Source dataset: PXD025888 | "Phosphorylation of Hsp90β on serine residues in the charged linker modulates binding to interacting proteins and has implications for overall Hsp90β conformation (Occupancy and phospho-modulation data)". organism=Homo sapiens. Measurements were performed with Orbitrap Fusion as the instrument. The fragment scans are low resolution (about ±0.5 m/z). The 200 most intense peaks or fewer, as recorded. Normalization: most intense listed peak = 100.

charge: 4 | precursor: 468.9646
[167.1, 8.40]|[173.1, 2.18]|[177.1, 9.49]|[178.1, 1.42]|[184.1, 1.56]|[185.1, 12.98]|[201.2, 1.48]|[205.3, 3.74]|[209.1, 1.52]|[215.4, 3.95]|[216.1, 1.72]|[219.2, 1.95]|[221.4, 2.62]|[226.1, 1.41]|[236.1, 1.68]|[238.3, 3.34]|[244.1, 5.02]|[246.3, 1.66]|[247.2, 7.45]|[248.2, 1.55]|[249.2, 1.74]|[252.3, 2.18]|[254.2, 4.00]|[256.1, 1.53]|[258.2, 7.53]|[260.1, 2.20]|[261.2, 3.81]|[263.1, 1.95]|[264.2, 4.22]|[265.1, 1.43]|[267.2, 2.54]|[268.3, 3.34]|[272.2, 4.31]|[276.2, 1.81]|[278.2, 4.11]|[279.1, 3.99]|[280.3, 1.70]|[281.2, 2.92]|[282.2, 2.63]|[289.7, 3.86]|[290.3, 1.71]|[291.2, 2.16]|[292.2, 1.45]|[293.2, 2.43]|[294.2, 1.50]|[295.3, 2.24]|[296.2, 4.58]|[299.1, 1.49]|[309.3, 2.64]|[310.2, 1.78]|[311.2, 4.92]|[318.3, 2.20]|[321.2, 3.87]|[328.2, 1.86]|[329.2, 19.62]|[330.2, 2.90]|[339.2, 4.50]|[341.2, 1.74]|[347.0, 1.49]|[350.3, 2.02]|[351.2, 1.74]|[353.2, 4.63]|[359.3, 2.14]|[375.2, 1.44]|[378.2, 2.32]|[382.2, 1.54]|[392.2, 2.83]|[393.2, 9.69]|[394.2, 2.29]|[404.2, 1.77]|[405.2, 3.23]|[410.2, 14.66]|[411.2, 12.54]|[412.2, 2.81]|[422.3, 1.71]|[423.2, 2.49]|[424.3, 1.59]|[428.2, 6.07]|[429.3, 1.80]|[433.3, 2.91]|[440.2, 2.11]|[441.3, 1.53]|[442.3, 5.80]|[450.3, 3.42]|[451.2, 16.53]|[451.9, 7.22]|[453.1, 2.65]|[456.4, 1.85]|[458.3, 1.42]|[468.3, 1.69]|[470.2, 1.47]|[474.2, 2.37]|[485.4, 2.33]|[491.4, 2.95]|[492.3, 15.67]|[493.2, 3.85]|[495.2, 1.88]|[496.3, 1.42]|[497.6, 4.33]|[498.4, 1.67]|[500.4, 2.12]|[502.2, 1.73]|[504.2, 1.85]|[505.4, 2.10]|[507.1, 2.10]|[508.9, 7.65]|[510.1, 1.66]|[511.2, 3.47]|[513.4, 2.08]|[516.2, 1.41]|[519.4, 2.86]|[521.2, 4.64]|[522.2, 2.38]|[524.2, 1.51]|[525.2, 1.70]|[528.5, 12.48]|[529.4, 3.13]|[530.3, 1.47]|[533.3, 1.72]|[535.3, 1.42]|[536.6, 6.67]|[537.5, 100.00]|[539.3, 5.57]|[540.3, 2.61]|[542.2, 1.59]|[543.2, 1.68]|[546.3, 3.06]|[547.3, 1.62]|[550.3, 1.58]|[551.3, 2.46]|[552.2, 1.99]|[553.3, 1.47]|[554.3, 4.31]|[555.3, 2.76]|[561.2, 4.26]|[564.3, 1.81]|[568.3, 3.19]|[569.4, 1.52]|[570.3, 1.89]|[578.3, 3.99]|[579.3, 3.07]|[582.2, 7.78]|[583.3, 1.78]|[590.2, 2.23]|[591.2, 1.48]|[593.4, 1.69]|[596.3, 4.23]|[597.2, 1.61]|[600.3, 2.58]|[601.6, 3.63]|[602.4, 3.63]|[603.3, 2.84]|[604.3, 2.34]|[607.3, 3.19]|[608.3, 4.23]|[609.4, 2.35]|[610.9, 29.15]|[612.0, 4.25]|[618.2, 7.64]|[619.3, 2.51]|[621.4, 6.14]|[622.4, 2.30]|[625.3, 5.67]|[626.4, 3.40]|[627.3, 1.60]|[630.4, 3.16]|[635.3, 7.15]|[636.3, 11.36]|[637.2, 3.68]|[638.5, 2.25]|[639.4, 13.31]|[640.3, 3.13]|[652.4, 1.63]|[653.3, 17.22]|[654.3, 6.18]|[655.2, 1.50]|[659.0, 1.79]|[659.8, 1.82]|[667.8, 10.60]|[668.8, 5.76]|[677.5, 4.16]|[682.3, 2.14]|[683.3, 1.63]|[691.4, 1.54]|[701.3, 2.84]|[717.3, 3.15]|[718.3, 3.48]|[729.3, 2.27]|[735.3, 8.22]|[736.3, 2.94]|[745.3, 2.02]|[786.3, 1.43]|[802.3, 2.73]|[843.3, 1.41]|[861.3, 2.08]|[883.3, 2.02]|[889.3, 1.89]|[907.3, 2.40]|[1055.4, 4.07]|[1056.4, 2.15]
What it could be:
- ER[Label:13C(6)15N(4)]DQGGFGDR[Label:13C(6)15N(4)]NEYGSR[Label:13C(6)15N(4)], 0.99
Modifications: a heavy SILAC label on R2, a heavy SILAC label on R10 and a heavy SILAC label on R16
Theoretical neutral mass: 1871.8289 Da
Matched intensity: 40%
Cleavages seen: 12 of 15
From protein: Far upstream element-binding protein 2 (KHSRP, Q92945)
Species: Homo sapiens
Measured neutral mass: 1871.829 Da
Identified fragments:
* 167.1 = y(1)-H2O
* 185.1 = y(1)
* 272.2 = y(2)
* 296.2 = b(2)
* 329.2 = y(3)
* 393.2 = b(3)-H2O
* 451.2 = y(7)²⁺
* 492.3 = y(4)
* 493.2 = y(4)+i
* 528.5 = y(9)-H2O²⁺
* 537.5 = y(9)²⁺
* 539.3 = b(4)
* 540.3 = b(4)+i
* 596.3 = b(5)
* 597.2 = b(5)+i
* 610.9 = y(10)²⁺
* 621.4 = y(5)
* 622.4 = y(5)+i
* 636.3 = b(6)-NH3
* 637.2 = b(6)-NH3+i
* 639.4 = y(11)²⁺
* 653.3 = b(6)
* 654.3 = b(6)+i
* 667.8 = y(12)²⁺
* 735.3 = y(6)
* 736.3 = y(6)+i